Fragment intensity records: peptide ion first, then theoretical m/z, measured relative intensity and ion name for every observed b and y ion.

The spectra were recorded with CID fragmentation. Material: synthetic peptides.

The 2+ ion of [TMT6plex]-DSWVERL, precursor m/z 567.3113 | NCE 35
288.203(28) "y2"
345.197(54) "b1"
417.246(4) "y3"
432.229(9) "b2"
501.764(73) "b6++"
516.314(7) "y4"
618.308(42) "b3"
702.393(14) "y5"
717.377(81) "b4"
789.425(84) "y6"
846.419(100) "b5"

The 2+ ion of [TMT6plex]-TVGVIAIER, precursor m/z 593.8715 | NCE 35
175.119(26) "y1"
301.187(1) "y5++"
304.162(5) "y2"
331.218(37) "b1"
417.246(3) "y3"
428.766(1) "y8++"
430.286(25) "b2"
487.308(27) "b3"
488.283(20) "y4"
586.376(53) "b4"
601.367(15) "y5"
699.460(59) "b5"
700.435(27) "y6"
757.457(61) "y7"
770.497(89) "b6"
856.525(56) "y8"
883.581(48) "b7"
1012.624(100) "b8"

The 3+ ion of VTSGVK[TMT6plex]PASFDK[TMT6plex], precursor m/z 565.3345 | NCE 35
188.642(1) "y1++"
201.123(6) "b2"
288.155(1) "b3"
319.689(2) "y3++"
345.177(6) "b4"
363.205(2) "y4++"
376.276(23) "y1"
398.724(1) "y5++"
401.255(56) "b6++"
444.245(13) "b5"
447.250(98) "y6++"
449.782(5) "b7++"
485.300(30) "b8++"
491.303(21) "y2"
528.816(33) "b9++"
602.350(20) "b10++"
625.879(50) "y7++"
638.371(24) "y3"
659.864(8) "b11++"
675.413(8) "y8++"
703.924(14) "y9++"
725.403(30) "y4"
747.440(64) "y10++"
796.440(6) "y5"
797.964(4) "y11++"
801.503(45) "b6"
893.493(100) "y6"
1056.625(1) "b9"

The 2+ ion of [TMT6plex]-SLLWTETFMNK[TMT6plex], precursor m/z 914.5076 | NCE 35
317.202(23) "b1"
376.276(14) "y1"
430.286(50) "b2"
490.319(20) "y2"
543.370(86) "b3"
621.359(30) "y3"
729.450(51) "b4"
768.428(32) "y4"
830.497(27) "b5"
869.475(54) "y5"
959.540(33) "b6"
998.518(42) "y6"
1060.588(24) "b7"
1099.566(100) "y7"
1207.656(12) "b8"
1285.645(98) "y8"
1338.697(14) "b9"
1398.729(38) "y9"
1452.740(12) "b10"
1511.813(13) "y10"

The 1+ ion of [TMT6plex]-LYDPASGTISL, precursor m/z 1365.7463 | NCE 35
506.318(7) "b2"
621.345(100) "b3"
718.397(2) "b4"
745.409(11) "y8"
789.434(9) "b5"
876.466(7) "b6"
933.488(6) "b7"
1023.499(1) "y10"
1034.536(22) "b8"
1147.620(35) "b9"
1234.652(34) "b10"

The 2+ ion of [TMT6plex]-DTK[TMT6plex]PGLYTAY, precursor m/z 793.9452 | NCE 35
345.197(16) "b1"
446.245(3) "b2"
479.292(9) "b5++"
535.834(34) "b6++"
617.366(52) "b7++"
667.890(100) "b8++"
703.408(86) "b9++"
784.388(30) "y7"
803.503(18) "b3"
957.577(2) "b5"
1070.661(8) "b6"
1141.646(4) "y8"
1233.724(5) "b7"
1242.693(17) "y9"